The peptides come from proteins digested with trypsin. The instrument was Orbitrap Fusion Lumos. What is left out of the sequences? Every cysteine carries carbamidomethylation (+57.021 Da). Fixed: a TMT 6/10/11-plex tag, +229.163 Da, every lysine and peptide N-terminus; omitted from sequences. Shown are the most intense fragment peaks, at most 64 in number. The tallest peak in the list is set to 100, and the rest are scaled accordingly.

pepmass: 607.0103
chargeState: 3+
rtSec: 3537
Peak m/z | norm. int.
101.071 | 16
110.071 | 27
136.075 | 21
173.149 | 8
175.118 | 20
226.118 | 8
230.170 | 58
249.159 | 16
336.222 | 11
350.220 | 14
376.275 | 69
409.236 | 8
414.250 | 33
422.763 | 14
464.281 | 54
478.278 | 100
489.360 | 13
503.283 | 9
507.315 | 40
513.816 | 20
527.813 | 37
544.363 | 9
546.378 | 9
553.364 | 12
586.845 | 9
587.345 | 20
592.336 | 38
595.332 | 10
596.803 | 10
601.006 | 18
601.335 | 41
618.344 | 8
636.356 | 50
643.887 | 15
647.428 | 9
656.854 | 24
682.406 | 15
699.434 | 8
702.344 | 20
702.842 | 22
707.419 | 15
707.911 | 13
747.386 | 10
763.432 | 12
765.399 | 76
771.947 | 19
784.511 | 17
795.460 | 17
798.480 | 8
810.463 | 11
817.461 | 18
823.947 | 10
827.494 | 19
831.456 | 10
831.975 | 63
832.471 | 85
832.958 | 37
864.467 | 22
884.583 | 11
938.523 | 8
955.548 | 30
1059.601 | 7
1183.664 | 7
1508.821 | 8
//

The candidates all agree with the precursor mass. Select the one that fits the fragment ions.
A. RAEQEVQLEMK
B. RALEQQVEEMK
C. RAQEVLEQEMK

Option: B; peptide: RALEQQVEEMK.

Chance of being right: 99%
Fragment matches: y1 +K (376.28); y2 +M (507.32); y3 +E (636.36); y4 +E (765.40); y5 +V (864.47); b4 (699.43); b4^2+ (350.22); b5 +Q (827.49); b5^2+ (414.25); b6 +Q (955.55); b6^2+ (478.28); b7^2+ +V (527.81); b8 +E (1183.66); b8^2+ (592.34); b9^2+ +E (656.85); y3-18 (618.34); y4-18 (747.39); b3-17 (553.36); b4-17 (682.41); b5-17 (810.46); b6-17 (938.52); precursor-18^3+ (601.01); precursor-17^3+ (601.34); imm(Q) (101.07); tag ion (230.17)